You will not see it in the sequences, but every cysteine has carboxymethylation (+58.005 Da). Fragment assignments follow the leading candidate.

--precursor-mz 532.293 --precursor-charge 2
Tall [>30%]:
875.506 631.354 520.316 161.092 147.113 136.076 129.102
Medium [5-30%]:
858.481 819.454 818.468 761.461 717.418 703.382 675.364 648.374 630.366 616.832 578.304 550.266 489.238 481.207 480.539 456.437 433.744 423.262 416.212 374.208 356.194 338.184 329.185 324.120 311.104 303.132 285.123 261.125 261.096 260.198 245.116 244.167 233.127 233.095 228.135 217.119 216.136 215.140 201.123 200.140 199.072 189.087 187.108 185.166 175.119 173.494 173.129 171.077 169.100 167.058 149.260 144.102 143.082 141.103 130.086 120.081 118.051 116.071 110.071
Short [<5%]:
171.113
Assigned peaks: 129.102 = y1-H2O, 130.086 = y1-NH3, 136.076 = Y immonium, 147.113 = y1, 161.092 = a2, 171.077 = b2-H2O, 189.087 = b2, 200.140 = internal NL-CO, 228.135 = internal NL, 233.127 = internal PY-CO, 260.198 = y2, 261.125 = internal PY, 285.123 = b3-H2O, 303.132 = b3, 329.185 = internal TNL, 356.194 = internal NLQ, 374.208 = internal PYI, 416.212 = b4, 423.262 = y3, 520.316 = y4, 631.354 = y5-NH3, 648.374 = y5, 761.461 = y6, 858.481 = y7-NH3, 875.506 = y7
Proposed peptide: STNLQPYIK - 99%
Modified residues: none | Formula: C48H78N12O15 | Calculated monoisotopic mass: 1062.5710 Da | Matched intensity: 54% | Backbone bonds with an ion: 7 of 8 | Protein: Rho GTPase-activating protein 5 (ARHGAP5, Q13017) | Protein positions: 109-117 | Species: Homo sapiens | Order not shown by the fragments: S1-T2

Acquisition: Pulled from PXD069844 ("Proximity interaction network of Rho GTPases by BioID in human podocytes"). The origin of the sample is Homo sapiens. Conditions of this sample: material: immortalized podocytes, streptavidin pulldown; treatment: BioID bait Cdc42; genotype: wild type. The proteins underwent trypsin digestion. Instrument: Orbitrap Fusion.